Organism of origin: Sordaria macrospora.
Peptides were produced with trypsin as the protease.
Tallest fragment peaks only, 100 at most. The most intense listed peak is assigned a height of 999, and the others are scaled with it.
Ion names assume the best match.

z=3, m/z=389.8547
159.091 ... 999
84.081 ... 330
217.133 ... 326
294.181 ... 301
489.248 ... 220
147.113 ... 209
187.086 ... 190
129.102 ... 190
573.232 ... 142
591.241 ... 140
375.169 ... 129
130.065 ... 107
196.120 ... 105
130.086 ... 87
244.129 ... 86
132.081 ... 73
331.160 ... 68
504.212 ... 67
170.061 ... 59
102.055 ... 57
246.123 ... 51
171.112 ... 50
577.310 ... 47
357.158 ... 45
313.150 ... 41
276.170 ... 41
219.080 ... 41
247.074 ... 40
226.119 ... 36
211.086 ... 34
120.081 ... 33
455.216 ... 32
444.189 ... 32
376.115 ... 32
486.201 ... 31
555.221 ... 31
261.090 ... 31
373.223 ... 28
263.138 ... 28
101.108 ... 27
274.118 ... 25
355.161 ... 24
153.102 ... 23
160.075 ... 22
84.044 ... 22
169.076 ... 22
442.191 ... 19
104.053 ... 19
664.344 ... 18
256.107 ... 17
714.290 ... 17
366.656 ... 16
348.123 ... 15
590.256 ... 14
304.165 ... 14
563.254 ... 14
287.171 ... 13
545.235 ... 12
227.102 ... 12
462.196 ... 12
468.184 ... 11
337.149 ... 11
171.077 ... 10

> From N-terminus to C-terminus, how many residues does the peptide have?
Length: 9 residues.

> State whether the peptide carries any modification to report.
Negative.

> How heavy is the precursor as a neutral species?
1166.542 Da, i.e. (m/z − 1.00728) × 3.

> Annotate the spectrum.
m/z 84.044: imm. E-H2O
m/z 84.081: imm. K-NH3
m/z 101.108: a1
m/z 102.055: imm. E
m/z 104.053: imm. M
m/z 120.081: imm. F
m/z 129.102: y1-H2O
m/z 130.086: y1-NH3
m/z 147.113: y1
m/z 159.091: imm. W
m/z 196.120: y3++
m/z 219.080: internal DM-CO
m/z 226.119: b2-H2O
m/z 227.102: b2-NH3
m/z 244.129: b2
m/z 246.123: internal SW-CO
m/z 247.074: internal DM
m/z 256.107: internal SW-H2O
m/z 261.090: internal ME
m/z 274.118: internal SW
m/z 276.170: y2-H2O
m/z 294.181: y2
m/z 348.123: internal MES
m/z 357.158: b3-H2O
m/z 373.223: y3-H2O
m/z 375.169: b3
m/z 376.115: internal DME
m/z 486.201: b4-H2O
m/z 504.212: b4
m/z 573.232: b5-H2O
m/z 577.310: y4
m/z 591.241: b5
m/z 664.344: y5

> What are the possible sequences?
KDMESWPFK (prob. 99%)

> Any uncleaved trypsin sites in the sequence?
The peptide has 1, after K1.